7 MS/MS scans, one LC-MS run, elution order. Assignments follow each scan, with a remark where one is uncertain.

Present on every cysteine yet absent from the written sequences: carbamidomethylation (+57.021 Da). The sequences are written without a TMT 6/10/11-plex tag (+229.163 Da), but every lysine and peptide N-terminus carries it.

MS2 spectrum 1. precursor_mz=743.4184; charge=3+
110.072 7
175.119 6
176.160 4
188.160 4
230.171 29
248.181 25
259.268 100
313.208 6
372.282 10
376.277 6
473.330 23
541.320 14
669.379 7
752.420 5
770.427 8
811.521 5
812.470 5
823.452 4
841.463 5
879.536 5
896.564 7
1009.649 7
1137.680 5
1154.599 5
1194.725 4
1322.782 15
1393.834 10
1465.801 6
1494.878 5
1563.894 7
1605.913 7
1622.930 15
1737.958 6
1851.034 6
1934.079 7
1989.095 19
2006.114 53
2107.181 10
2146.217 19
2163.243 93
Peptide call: M(+15.99)IDGATAQNALNHIKR with an M+1 precursor
Match confidence: 99%
Elemental formula: C89[13C]8H165N27[15N]2O28S
Backbone bonds with an ion: 10 of 15
Organism: Bacillus subtilis
Peaks accounted for:
110.072 7 imm(H)
175.119 6 y1
176.160 4 ?
188.160 4 ?
230.171 29 intact tag
248.181 25 ?
259.268 100 ?
313.208 6 ?
372.282 10 ?
376.277 6 ?
473.330 23 ?
541.320 14 b3-CH4SO
669.379 7 b5-CH4SO
752.420 5 ?
770.427 8 b6-CH4SO
811.521 5 ?
812.470 5 ?
823.452 4 ?
841.463 5 b7-CH4SO
879.536 5 y5-NH3
896.564 7 y5
1009.649 7 y6
1137.680 5 ?
1154.599 5 b10-CH4SO
1194.725 4 y8
1322.782 15 y9
1393.834 10 y10
1465.801 6 ?
1494.878 5 y11
1563.894 7 ?
1605.913 7 y13-NH3
1622.930 15 y13
1737.958 6 y14
1851.034 6 y15
1934.079 7 ?
1989.095 19 ?
2006.114 53 ?
2107.181 10 ?
2146.217 19 ?
2163.243 93 ?

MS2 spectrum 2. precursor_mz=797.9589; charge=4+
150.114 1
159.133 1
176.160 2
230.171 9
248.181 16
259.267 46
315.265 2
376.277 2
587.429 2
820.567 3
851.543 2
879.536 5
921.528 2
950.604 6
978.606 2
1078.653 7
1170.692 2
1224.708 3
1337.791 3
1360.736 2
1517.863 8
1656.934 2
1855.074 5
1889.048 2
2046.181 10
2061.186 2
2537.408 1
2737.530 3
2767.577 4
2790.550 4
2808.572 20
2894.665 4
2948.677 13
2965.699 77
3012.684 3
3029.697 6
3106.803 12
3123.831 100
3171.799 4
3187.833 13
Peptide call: KYEVM(+15.99)YIIRPNIDEESKK with an M+1 precursor
Match confidence: 90%
Elemental formula: C133[13C]16H243N29[15N]4O40S
Backbone bonds with an ion: 7 of 17
Organism: Bacillus subtilis
Peaks accounted for:
150.114 1 ?
159.133 1 ?
176.160 2 ?
230.171 9 intact tag
248.181 16 ?
259.267 46 ?
315.265 2 ?
376.277 2 y1
587.429 2 b1
820.567 3 y3
851.543 2 a3
879.536 5 b3
921.528 2 ?
950.604 6 a4
978.606 2 b4
1078.653 7 y5
1170.692 2 ?
1224.708 3 b6-CH4SO
1337.791 3 b7-CH4SO
1360.736 2 ?
1517.863 8 y9
1656.934 2 y10-NH3
1855.074 5 ?
1889.048 2 ?
2046.181 10 y13-NH3
2061.186 2 ?
2537.408 1 y17-CH4SO
2737.530 3 ?
2767.577 4 ?
2790.550 4 ?
2808.572 20 ?
2894.665 4 ?
2948.677 13 ?
2965.699 77 ?
3012.684 3 ?
3029.697 6 ?
3106.803 12 ?
3123.831 100 ?
3171.799 4 ?
3187.833 13 prec

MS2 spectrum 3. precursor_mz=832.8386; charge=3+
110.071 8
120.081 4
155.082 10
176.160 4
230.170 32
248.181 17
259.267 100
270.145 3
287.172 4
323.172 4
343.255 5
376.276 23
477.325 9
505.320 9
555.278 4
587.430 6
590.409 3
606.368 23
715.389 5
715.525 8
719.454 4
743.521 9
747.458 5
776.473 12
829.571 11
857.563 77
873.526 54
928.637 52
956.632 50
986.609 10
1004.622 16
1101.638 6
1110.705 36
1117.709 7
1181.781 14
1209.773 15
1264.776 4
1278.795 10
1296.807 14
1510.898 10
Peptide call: KGVNVPGVSVN(+0.98)LPGITEK
Match confidence: 99%
Elemental formula: C104[13C]12H197N24[15N]3O32
Backbone bonds with an ion: 15 of 17
Organism: Bacillus subtilis
Peaks accounted for:
110.071 8 ?
120.081 4 ?
155.082 10 int. PG
176.160 4 ?
230.170 32 intact tag
248.181 17 ?
259.267 100 ?
270.145 3 ?
287.172 4 ?
323.172 4 ?
343.255 5 ?
376.276 23 y1
477.325 9 ?
505.320 9 y2
555.278 4 int. PGVSVN(+0.98)
587.430 6 b1
590.409 3 ?
606.368 23 y3
715.389 5 ?
715.525 8 a3
719.454 4 y4
743.521 9 b3
747.458 5 ?
776.473 12 y5
829.571 11 a4
857.563 77 b4
873.526 54 y6
928.637 52 a5
956.632 50 b5
986.609 10 y7
1004.622 16 ?
1101.638 6 y8
1110.705 36 b7
1117.709 7 ?
1181.781 14 a8
1209.773 15 b8
1264.776 4 ?
1278.795 10 b9-H2O
1296.807 14 b9
1510.898 10 b11

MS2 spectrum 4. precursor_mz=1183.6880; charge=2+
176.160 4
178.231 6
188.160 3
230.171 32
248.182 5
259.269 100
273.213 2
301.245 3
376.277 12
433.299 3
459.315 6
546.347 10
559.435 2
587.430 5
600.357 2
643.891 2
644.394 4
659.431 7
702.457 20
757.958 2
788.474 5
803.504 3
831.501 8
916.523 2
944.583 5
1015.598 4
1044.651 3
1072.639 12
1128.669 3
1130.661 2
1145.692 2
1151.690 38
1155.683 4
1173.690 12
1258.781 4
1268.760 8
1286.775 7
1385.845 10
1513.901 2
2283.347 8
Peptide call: KDELQTIVQELSM(+15.99)K with an M+1 precursor
Match confidence: 99%
Elemental formula: C95[13C]12H184N21[15N]3O32S
Backbone bonds with an ion: 10 of 13
Organism: Bacillus subtilis
Peaks accounted for:
176.160 4 ?
178.231 6 ?
188.160 3 ?
230.171 32 intact tag
248.182 5 ?
259.269 100 ?
273.213 2 ?
301.245 3 ?
376.277 12 y1
433.299 3 ?
459.315 6 y2-CH4SO
546.347 10 y3-CH4SO
559.435 2 a1
587.430 5 b1
600.357 2 ?
643.891 2 b7^2
644.394 4 b7^2 M+1
659.431 7 y4-CH4SO
702.457 20 b2
757.958 2 ?
788.474 5 y5-CH4SO
803.504 3 a3
831.501 8 b3
916.523 2 ?
944.583 5 b4
1015.598 4 y7-CH4SO
1044.651 3 a5
1072.639 12 b5
1128.669 3 ?
1130.661 2 ?
1145.692 2 a6
1151.690 38 ?
1155.683 4 b6-H2O
1173.690 12 b6
1258.781 4 a7
1268.760 8 b7-H2O
1286.775 7 b7
1385.845 10 b8
1513.901 2 b9
2283.347 8 ?

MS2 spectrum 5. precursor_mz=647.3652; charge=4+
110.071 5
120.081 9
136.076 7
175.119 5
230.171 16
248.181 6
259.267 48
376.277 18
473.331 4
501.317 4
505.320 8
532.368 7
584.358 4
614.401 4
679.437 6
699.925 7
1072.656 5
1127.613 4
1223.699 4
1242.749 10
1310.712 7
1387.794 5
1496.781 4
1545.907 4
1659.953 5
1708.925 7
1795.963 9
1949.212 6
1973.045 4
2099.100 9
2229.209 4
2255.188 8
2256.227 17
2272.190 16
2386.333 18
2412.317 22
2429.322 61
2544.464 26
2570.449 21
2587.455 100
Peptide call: none found

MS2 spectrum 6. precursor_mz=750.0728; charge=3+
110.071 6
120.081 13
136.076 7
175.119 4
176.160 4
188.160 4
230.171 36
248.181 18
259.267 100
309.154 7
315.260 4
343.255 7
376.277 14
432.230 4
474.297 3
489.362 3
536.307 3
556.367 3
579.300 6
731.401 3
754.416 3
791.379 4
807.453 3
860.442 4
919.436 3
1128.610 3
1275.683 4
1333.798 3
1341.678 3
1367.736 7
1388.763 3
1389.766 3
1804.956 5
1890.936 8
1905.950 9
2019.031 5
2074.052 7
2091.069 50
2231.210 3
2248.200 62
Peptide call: none found

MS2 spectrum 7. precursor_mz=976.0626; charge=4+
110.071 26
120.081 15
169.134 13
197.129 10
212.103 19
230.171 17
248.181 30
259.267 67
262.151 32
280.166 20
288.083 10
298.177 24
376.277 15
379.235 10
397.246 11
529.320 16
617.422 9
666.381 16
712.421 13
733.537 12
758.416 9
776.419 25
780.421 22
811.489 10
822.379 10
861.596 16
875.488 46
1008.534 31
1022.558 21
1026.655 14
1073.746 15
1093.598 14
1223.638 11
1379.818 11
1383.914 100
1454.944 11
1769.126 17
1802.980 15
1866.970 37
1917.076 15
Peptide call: IGM(+15.99)TQVFAEN(+0.98)GDLIPVTVIEAAPNVVLQKK with an M+2 precursor
Match confidence: 80%
Other contenders: IGM(+15.99)TQVFAENGDLIPVTVIEAAPNVVLQKK with an M+3 precursor [10%]
Organism: Bacillus subtilis
Peaks accounted for for the first candidate:
110.071 26 ?
120.081 15 imm(F)
169.134 13 ?
197.129 10 ?
212.103 19 ?
230.171 17 intact tag
248.181 30 ?
259.267 67 ?
262.151 32 ?
280.166 20 int. PVT-H2O
288.083 10 int. N(+0.98)GD
298.177 24 int. PVT
376.277 15 y1
379.235 10 ?
397.246 11 int. PVTV
529.320 16 ?
617.422 9 ?
666.381 16 ?
712.421 13 b5-CH4SO
733.537 12 y2
758.416 9 b5-H2O
776.419 25 b5
780.421 22 ?
811.489 10 b6-CH4SO
822.379 10 ?
861.596 16 y3
875.488 46 b6
1008.534 31 ?
1022.558 21 b7
1026.655 14 ?
1073.746 15 y5
1093.598 14 b8
1223.638 11 ?
1379.818 11 ?
1383.914 100 y8
1454.944 11 y9
1769.126 17 ?
1802.980 15 ?
1866.970 37 ?
1917.076 15 ?

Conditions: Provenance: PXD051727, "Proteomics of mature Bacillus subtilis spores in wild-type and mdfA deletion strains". Origin (species): Bacillus subtilis PY79. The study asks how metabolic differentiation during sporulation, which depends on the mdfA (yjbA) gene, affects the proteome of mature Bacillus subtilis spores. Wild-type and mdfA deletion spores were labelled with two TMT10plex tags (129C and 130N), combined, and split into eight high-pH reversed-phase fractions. Spores lysed in 8 M urea, reduced with TCEP, alkylated with chloroacetamide, digested with LysC and trypsin, C18 desalted, TMT10plex labelled, high-pH reversed-phase fractionated into 8 fractions; nano-UPLC C18 with Orbitrap Fusion Lumos HCD data-dependent acquisition. Sample conditions: strain: PY79; material: mature spores; extract: high pH reversed-phase peptide fraction; fraction: 6. The peptides come from proteins digested with trypsin.